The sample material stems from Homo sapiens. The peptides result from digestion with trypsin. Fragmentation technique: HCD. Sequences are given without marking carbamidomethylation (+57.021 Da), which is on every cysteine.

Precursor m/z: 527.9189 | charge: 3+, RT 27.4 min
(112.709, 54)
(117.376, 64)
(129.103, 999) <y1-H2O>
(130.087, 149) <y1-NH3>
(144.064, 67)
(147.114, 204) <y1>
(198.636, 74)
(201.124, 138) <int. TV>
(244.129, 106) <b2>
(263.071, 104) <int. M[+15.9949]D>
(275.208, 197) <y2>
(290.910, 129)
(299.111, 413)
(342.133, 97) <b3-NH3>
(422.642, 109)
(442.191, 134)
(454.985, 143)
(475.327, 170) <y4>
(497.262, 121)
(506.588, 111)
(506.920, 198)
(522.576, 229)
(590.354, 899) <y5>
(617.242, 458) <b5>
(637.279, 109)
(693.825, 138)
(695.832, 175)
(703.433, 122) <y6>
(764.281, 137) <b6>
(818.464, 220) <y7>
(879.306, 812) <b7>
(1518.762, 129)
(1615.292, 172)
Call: KDDEEM[+15.9949]DIDTVKK
Confidence: confident
Formula: C64H108N16O28S; Mass error: +6.9 ppm; Cleavages seen: 8 of 12; Protein: Snurportin-1 (SNUPN, O95149); Species: Homo sapiens